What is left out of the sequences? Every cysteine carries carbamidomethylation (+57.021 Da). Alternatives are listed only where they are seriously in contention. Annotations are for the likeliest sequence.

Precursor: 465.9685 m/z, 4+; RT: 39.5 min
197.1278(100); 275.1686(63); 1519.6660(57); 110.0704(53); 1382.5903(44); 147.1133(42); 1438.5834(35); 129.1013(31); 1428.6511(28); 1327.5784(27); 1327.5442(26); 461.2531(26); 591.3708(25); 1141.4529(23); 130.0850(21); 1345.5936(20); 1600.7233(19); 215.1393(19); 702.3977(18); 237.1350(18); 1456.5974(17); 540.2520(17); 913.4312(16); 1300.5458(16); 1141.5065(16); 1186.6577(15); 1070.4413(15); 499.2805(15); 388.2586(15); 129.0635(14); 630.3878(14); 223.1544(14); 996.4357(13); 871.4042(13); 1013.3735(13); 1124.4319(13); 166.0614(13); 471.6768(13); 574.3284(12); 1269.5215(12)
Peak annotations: none made
Likeliest peptide: unknown

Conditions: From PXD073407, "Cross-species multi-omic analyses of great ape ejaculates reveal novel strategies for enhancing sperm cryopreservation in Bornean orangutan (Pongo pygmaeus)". Species in the dataset: Pan troglodytes and Pongo pygmaeus. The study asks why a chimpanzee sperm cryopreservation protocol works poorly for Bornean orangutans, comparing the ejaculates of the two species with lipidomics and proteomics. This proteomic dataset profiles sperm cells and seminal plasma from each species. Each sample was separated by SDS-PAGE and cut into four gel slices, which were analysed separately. Sample conditions: material: sperm cells. Protein cleavage by trypsin. Acquisition instrument: Orbitrap Fusion.